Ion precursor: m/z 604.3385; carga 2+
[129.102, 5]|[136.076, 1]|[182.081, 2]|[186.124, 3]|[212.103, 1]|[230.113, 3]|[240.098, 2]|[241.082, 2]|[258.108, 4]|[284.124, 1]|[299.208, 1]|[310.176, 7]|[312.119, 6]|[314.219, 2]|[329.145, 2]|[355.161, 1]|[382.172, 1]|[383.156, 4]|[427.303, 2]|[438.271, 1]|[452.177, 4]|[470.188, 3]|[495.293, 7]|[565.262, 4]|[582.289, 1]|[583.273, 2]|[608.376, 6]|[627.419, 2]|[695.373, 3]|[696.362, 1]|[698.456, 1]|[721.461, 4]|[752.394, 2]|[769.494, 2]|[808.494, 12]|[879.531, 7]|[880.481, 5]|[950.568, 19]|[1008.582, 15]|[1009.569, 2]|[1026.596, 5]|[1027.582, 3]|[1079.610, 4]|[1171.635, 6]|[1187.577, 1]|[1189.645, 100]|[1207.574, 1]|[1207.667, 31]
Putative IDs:
* QEAASLLGKKY | 0.99
Formula: C54H90N14O17; Theoretical neutral mass: 1206.6608 Da; Backbone bonds with an ion: 10 of 10; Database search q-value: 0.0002; From protein: Nuclear autoantigenic sperm protein (NASP, P49321); Protein positions: 67-77; Order taken from the database: none
Identified fragments: 182.081 = y1; 310.176 = y2; 438.271 = y3; 495.293 = y4; 608.376 = y5; 721.461 = y6; 808.494 = y7; 879.531 = y8; 950.568 = y9; 1079.610 = y10; 258.108 = b2; 329.145 = b3; 1026.596 = b10; 240.098 = b2-H2O; 241.082 = b2-NH3; 312.119 = b3-NH3; 382.172 = b4-H2O; 383.156 = b4-NH3; 470.188 = b5-NH3; 582.289 = b6-H2O; 583.273 = b6-NH3; 695.373 = b7-H2O; 696.362 = b7-NH3; 752.394 = b8-H2O; 880.481 = b9-H2O; 1008.582 = b10-H2O; 1009.569 = b10-NH3; 230.113 = a2; 1207.667 = parent; 186.124 = internal GK; 299.208 = internal LGK; 314.219 = internal GKK; 427.303 = internal LGKK; 136.076 = Imm-Y

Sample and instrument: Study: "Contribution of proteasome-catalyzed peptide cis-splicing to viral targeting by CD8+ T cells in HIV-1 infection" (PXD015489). The analysed material came from Homo sapiens. Experimental condition: strain: C8166; material: T cell line cells; treatment: uninfected; extract: HLA class I-bound peptides (W6/32 immunoprecipitation). These peptides were analyzed without prior protease digestion. Data were collected on Orbitrap Fusion Lumos.